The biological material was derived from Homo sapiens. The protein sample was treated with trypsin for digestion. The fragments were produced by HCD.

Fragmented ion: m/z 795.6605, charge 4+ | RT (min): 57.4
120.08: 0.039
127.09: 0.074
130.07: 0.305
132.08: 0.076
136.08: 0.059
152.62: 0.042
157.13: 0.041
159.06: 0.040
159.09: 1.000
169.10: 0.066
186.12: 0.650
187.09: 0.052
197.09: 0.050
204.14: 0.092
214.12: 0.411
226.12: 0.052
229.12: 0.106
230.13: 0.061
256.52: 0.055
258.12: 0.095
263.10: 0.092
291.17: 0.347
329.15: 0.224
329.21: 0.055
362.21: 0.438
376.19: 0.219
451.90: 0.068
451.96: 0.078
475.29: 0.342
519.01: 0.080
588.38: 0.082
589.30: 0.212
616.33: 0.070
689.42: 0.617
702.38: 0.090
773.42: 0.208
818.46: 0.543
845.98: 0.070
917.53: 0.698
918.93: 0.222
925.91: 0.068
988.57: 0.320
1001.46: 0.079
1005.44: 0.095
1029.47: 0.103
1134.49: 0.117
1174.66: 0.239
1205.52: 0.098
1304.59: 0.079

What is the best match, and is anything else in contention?
NVDFLIAEYFEHVEEAVWAVETLIASGK (confidence 99%)

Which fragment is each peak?
120.08 [F immonium], 136.08 [Y immonium], 159.09 [W immonium], 186.12 [a2], 197.09 [b2-NH3], 204.14 [y2], 214.12 [b2], 229.12 [int(VE)], 230.13 [int(WA-CO)], 258.12 [int(WA)], 263.10 [int(DF)], 291.17 [y3], 329.15 [b3], 362.21 [y4], 376.19 [int(DFL)], 475.29 [y5], 588.38 [y6], 589.30 [b5], 689.42 [y7], 702.38 [b6], 773.42 [b7], 818.46 [y8], 917.53 [y9], 988.57 [y10], 1174.66 [y11]